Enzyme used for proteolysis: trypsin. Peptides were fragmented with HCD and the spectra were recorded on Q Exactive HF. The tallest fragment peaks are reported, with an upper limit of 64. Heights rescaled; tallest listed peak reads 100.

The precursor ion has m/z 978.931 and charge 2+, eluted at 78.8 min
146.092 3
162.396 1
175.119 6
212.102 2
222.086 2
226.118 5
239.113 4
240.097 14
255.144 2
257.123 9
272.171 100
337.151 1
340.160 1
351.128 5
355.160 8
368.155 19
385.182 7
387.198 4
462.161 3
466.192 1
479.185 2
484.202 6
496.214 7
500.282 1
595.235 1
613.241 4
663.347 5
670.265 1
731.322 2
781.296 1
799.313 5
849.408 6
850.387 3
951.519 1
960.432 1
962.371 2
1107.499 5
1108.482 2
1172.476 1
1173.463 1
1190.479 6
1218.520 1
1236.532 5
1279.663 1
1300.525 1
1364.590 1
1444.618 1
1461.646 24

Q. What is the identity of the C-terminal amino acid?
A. Arginine (R)

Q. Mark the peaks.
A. y1 at 175.12, a2 at 212.10, b2-H2O at 222.09, internal QP at 226.12, b2 at 240.10, y2-NH3 at 255.14, internal QQ at 257.12, y2 at 272.17, internal PQE-H2O at 337.15, a3 at 340.16, b3-NH3 at 351.13, internal PQE at 355.16, b3 at 368.16, internal QQQ at 385.18, y3 at 387.20, b4-NH3 at 479.19, internal PQEE at 484.20, b4 at 496.21, y4 at 500.28, internal PQEEE at 613.24, y5 at 663.35, internal PQEEEG at 670.27, y12 2+ at 731.32, y7 at 849.41, y14-H2O 2+ at 850.39, y8-H2O at 960.43, y9 at 1107.50, y10-H2O at 1218.52, y10 at 1236.53, y11 at 1364.59, y12-NH3 at 1444.62, y12 at 1461.65

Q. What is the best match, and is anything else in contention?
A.
- (pyro)-QQQQPQEEEGEYIDPR (very strong, 99%)